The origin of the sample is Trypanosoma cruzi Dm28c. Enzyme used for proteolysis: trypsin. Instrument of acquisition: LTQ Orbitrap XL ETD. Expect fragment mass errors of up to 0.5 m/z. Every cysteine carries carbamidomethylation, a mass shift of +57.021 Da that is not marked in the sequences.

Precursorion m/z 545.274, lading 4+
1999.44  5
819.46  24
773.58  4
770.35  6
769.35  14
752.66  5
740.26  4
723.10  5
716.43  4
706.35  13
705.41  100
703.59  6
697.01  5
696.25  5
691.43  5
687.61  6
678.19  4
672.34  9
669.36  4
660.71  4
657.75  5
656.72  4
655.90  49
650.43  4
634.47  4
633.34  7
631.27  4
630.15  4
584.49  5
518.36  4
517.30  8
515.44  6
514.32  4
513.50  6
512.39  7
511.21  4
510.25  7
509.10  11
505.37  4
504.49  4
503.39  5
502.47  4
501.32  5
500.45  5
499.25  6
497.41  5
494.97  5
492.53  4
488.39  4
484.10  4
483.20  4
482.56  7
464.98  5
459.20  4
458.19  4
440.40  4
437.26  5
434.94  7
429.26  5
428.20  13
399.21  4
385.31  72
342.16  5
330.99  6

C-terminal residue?
Lysine (K)

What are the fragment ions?
y3 +PSK	330.99
y4 +P	428.20
y6 +ML	672.34
y7 +P	769.35
y7++	385.31
y8++ +V	434.94
y9++ +E	499.25
b12++	655.90
b13++ +V	705.41
b15++ +PM	819.46
y4 M+1	429.26
y7 M+1	770.35

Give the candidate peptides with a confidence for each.
AISEHKEDGVDEVPMLPPSK
Confidence in the match: confident, 99%

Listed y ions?
y3, y4, y6, y7, y8 and y9.